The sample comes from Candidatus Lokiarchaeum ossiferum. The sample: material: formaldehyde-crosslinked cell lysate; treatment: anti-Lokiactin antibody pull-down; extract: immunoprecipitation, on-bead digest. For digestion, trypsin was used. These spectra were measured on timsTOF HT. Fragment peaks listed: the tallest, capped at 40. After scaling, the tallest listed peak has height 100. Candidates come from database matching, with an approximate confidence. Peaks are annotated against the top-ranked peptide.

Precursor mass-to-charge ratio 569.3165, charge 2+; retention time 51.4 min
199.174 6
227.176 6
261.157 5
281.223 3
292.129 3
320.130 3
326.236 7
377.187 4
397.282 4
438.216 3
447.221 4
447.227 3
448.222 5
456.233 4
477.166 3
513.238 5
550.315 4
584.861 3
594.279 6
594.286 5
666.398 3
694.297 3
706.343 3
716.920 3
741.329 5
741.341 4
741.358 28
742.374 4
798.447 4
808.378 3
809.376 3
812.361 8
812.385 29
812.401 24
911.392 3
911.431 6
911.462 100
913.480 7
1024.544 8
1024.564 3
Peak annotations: y3 +GGK = 261.157, y5 +AD = 447.221, y6 +F = 594.286, y7 +F = 741.358, y8 +A = 812.401, y9 +V = 911.462, y9²⁺ = 456.233, y10 +I = 1024.544, b2 +II = 227.176, b4 +VA = 397.282, y9-H2O²⁺ = 447.227
Potential peptides:
1. IIVAFFADGGK 99%
Chemical formula: C55H84N12O14 | Precursor mass error: -4.0 ppm | Bonds covered: 7 of 10 | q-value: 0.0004 | Protein: PCI domain-containing protein (NEF87_003698, A0ABY6HV68) | Location: 200-210 | Organism: Candidatus Lokiarchaeum | Observed mass: 1136.618 Da | Residues whose order the peaks leave open: A7-D8, G9-K11